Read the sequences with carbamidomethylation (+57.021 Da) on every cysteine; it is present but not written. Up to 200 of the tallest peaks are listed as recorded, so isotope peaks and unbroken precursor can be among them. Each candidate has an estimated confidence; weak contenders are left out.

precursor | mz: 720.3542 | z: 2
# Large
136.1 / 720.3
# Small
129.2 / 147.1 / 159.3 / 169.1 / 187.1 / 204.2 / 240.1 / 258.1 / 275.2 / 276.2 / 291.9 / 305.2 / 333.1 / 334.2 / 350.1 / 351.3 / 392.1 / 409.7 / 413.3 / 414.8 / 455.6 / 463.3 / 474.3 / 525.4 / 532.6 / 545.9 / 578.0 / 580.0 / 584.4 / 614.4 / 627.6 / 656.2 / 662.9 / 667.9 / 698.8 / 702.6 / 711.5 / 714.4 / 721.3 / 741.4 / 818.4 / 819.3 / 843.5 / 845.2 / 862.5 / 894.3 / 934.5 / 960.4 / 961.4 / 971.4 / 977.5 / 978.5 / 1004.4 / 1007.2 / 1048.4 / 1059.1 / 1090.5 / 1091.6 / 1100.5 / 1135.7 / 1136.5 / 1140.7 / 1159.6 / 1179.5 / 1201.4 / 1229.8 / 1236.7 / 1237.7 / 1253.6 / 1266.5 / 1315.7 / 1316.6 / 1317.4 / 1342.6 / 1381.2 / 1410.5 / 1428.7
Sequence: DAYIDSDKNLTGK
Probability: 99%
Competing matches: none found
Calculated mass: 1438.6940 Da
Mass error: -0.1 ppm
Backbone bonds with an ion: 8 of 12
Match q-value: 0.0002
Taxon: Danio rerio
Measured neutral mass: 1438.694 Da
Residues the ladder does not order: S6-L10
Peak identities: 129.2 y1-H2O; 136.1 imm(Y); 147.1 y1; 169.1 b2-H2O; 204.2 y2; 305.2 y3; 350.1 b3; 351.3 b3 13C; 463.3 b4; 545.9 y10^2; 627.6 y11^2; 662.9 y12^2; 711.5 parent-H2O^2; 862.5 y8; 977.5 y9; 978.5 y9 13C; 1004.4 b9-H2O; 1090.5 y10; 1091.6 y10 13C; 1253.6 y11

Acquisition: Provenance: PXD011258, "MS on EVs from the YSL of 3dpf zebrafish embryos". Sampled organism(s): Danio rerio. Digest: trypsin. Acquired on LTQ Orbitrap with HCD. MS2 resolution: low (0.5 m/z tolerance).